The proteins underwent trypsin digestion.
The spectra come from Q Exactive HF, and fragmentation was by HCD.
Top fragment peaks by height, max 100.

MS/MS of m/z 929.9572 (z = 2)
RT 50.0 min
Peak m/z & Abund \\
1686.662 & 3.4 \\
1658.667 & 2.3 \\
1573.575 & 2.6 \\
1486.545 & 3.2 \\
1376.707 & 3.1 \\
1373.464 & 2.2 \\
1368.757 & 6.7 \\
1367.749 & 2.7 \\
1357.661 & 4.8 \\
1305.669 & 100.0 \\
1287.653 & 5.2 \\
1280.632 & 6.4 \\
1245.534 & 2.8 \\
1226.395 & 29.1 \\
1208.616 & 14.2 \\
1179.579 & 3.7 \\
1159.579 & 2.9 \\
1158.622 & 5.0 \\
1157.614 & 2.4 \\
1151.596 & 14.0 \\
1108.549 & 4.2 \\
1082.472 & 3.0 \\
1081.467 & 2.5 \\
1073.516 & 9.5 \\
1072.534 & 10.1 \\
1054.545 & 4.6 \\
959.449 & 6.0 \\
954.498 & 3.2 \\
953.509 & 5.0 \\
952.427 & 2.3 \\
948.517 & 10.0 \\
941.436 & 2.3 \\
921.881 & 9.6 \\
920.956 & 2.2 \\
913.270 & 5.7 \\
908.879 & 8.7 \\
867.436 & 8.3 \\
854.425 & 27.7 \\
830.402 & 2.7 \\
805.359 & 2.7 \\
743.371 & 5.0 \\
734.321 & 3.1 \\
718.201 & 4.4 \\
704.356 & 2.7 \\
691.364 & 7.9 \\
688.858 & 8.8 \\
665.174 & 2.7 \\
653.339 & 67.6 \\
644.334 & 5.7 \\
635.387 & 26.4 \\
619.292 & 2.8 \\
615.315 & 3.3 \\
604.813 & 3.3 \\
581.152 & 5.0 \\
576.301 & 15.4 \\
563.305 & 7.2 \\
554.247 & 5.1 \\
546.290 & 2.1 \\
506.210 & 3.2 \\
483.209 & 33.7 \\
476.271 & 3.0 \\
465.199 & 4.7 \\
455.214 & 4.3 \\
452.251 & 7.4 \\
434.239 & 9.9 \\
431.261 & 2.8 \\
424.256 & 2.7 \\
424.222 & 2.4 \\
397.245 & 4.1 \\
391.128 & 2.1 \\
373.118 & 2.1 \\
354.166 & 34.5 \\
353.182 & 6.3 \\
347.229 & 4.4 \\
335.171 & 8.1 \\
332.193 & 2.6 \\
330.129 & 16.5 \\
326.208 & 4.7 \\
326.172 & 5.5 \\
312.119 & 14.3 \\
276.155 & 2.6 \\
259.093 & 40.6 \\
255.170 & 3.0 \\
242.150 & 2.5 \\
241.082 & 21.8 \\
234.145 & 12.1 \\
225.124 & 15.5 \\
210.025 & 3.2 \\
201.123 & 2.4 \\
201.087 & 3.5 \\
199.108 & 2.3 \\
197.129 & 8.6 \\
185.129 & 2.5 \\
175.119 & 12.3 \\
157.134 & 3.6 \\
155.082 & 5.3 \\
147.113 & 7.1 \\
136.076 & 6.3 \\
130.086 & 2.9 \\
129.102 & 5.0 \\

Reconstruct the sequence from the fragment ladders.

The precursor has m/z 929.9572 and charge 2+, which gives a neutral mass of 1857.900 Da.

Beginning at water plus a proton (19.018), read the y ions from the C-terminus:
y1 147.113: +128.095 = K
y2 234.145: +87.032 = S
y3 347.229: +113.084 = L/I
y4 476.271: +129.042 = E
y5 563.305: +87.034 = S
y6 691.364: +128.059 = Q
y7 854.425: +163.061 = Y
y9 1054.545: +200.120 = a gap, perhaps L/I + S, or T + V
y10 1151.596: +97.051 = P
y11 1208.616: +57.020 = G
y12 1305.669: +97.053 = P
y13 1376.707: +71.038 = A
What remains between the final y ion and the whole peptide (MH+)? 482.20 = a gap that this step does not resolve

b series, reading in from the N-terminus, initial value a proton (1.007):
b(n) 225.124: +224.117 = a gap that this step does not resolve
b(n) 354.166: +129.042 = E
b(n) 483.209: +129.043 = E
b(n) 554.247: +71.038 = A

Sequence with mass gaps: <gap 224.117>EEAPGP<gap 200.120>YQSELSK. Leu and Ile weigh the same, so both are written L.

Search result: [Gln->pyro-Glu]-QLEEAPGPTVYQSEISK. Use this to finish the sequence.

- [Gln->pyro-Glu]-QL: calculated 224.116, observed 224.117
- TV: calculated 200.116, observed 200.120
The peptide's calculated mass is 1857.900 Da.

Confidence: near certain
Peak labels: y(1) 147.113; y(2) 234.145; y(3) 347.229; y(4) 476.271; y(5) 563.305; y(6) 691.364; y(7) 854.425; y(9) 1054.545; y(10) 1151.596; y(10)++ 576.301; y(11) 1208.616; y(11)++ 604.813; y(12) 1305.669; y(12)++ 653.339; y(13) 1376.707; y(13)++ 688.858; b(2) 225.124; b(3) 354.166; b(4) 483.209; b(5) 554.247; y(1)-H2O 129.102; y(1)-NH3 130.086; y(12)-H2O 1287.653; y(12)-H2O++ 644.334; b(4)-H2O 465.199; a(2) 197.129; a(3) 326.172; a(4) 455.214; precursor-H2O++ 920.956; internal PG 155.082; internal PT 199.108; internal EA 201.087; internal TV 201.123; internal EE-H2O 241.082; internal EE 259.093; internal EEA-H2O 312.119; internal EEA 330.129; internal PGPT 353.182; internal PGPTV 452.251; internal PGPTVY 615.315; immonium Y 136.076
Further peaks fit a co-eluting peptide: IAQNAMNLHDGGTAFYEFADIDDEK, 3+, precursor 929.09. Ions: b(2) 185.129; y(2) 276.155; y(4) 506.210; y(5) 619.292; y(6) 734.321; y(7) 805.359; y(8) 952.427; y(9) 1081.467